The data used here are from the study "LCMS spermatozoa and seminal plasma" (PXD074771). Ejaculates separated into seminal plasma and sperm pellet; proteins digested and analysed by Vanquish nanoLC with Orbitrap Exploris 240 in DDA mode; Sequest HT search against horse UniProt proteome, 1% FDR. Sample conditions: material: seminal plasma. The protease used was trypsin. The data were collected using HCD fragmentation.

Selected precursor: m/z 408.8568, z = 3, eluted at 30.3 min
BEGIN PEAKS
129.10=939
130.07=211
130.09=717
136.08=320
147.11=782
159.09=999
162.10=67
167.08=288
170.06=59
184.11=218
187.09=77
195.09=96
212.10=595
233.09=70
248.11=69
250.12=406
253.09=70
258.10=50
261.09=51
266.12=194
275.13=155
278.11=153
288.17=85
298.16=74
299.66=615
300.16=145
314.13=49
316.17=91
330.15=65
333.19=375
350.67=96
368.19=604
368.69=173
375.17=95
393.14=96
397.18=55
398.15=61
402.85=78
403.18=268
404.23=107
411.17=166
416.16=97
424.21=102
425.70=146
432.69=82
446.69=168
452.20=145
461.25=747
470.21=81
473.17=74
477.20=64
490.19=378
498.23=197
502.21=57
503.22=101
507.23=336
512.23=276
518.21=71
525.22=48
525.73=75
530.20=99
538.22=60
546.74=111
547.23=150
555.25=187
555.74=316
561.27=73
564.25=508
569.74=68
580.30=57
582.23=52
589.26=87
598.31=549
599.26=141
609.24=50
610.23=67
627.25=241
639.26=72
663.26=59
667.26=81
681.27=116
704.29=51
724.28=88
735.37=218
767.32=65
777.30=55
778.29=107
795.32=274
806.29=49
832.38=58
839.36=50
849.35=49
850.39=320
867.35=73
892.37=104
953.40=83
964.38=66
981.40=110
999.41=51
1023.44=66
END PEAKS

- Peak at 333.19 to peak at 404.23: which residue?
  The match is alanine (A): gap 71.04, residue mass 71.04.

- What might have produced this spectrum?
  PNYDHHGAWK
Conf.: 0.99

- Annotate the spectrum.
  147.11 (y(1)), 333.19 (y(2)), 404.23 (y(3)), 461.25 (y(4)), 598.31 (y(5)), 299.66 (y(5) 2+), 735.37 (y(6)), 368.19 (y(6) 2+), 850.39 (y(7)), 425.70 (y(7) 2+), 507.23 (y(8) 2+), 564.25 (y(9) 2+), 212.10 (b(2)), 375.17 (b(3)), 490.19 (b(4)), 627.25 (b(5)), 314.13 (b(5) 2+), 411.17 (b(7) 2+), 892.37 (b(8)), 446.69 (b(8) 2+), 129.10 (y(1)-H2O), 130.09 (y(1)-NH3), 316.17 (y(2)-NH3), 832.38 (y(7)-H2O), 498.23 (y(8)-H2O 2+), 555.25 (y(9)-H2O 2+), 555.74 (y(9)-NH3 2+), 473.17 (b(4)-NH3), 609.24 (b(5)-H2O), 184.11 (a(2)), 402.85 (precursor-H2O 3+), 403.18 (precursor-NH3 3+), 195.09 (HG internal), 250.12 (NY-CO internal), 253.09 (DH internal), 266.12 (HGA internal), 275.13 (HH internal), 278.11 (NY internal), 393.14 (NYD internal), 416.16 (YDH internal), 452.20 (HGAW internal), 530.20 (NYDH internal), 136.08 (imm. Y), 159.09 (imm. W)

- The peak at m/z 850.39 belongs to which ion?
  The peak at m/z 850.39 comes from y(7), that is, the last 7 residues (DHHGAWK), charge 1+.

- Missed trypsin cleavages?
  None were missed.

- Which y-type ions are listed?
  y1, y2, y3, y4, y5, y6, y7, y8 and y9.